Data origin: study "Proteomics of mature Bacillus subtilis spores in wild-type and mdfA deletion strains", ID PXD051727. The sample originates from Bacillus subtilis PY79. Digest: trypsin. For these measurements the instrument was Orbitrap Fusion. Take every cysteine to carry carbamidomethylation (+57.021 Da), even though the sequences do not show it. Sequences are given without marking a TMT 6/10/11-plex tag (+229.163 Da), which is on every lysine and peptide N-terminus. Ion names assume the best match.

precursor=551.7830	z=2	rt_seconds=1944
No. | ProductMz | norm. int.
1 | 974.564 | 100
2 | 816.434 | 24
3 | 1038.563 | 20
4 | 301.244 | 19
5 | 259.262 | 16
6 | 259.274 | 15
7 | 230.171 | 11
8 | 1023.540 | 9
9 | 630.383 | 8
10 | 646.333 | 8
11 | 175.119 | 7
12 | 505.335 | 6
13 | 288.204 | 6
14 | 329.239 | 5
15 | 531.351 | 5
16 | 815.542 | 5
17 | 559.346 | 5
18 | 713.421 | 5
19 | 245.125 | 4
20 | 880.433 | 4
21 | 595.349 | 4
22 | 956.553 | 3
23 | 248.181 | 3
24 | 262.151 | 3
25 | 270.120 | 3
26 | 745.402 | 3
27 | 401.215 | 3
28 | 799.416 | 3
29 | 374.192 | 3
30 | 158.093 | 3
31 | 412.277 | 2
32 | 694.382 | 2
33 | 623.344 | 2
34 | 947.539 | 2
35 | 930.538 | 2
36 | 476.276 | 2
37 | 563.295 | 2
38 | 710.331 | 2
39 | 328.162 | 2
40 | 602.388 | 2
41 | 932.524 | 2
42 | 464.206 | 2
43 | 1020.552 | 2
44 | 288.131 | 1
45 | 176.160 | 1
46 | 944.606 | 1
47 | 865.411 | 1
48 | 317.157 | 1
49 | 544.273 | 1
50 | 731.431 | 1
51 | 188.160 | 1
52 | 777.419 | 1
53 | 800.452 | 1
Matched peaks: y1 +R at 175.119, y2 +S at 262.151, b1 +V at 329.239, b2 +M[+15.9949] at 476.276, b3 +F at 623.344, b4 +A at 694.382, y1-NH3 at 158.093, y2-NH3 at 245.125, y5-CH4SO at 563.295, y6-CH4SO at 710.331, b2-CH4SO at 412.277, b3-CH4SO at 559.346, b4-CH4SO at 630.383, b5-CH4SO at 777.419, a1 at 301.244, a3 at 595.349, whole tag at 230.171
Call: VM[+15.9949]FAM[+15.9949]SR (fairly confident, 90%)
PTMs: oxidation on M2 and oxidation on M5
Calculated monoisotopic mass: 1101.5514 Da
Error: +0.1 ppm
Bond coverage: 6 of 6
Species: Bacillus subtilis
Order not fixed by the main ion series: none